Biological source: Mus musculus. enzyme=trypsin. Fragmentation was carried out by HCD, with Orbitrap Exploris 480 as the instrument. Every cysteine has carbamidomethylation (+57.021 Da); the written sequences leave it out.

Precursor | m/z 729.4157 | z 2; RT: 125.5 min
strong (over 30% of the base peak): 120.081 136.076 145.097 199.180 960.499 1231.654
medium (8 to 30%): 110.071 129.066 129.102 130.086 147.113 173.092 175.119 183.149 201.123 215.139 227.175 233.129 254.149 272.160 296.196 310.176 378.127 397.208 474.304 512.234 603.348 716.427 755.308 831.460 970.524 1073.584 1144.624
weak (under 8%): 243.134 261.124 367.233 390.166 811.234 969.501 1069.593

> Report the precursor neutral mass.
By the relation M = (m/z − 1.00728) × 2, M is 1456.817 Da.

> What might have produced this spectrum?
1) LLSALEDLEVLSR: very strong

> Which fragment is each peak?
175.12: y1, 474.30: y4, 603.35: y5, 716.43: y6, 831.46: y7, 960.50: y8, 1073.58: y9, 1144.62: y10, 1231.65: y11, 227.18: b2, 296.20: b3-H2O, 367.23: b4-H2O, 199.18: a2, 201.12: int LS, 215.14: int LE-CO, 243.13: int LE, 254.15: int LSA-H2O, 272.16: int LSA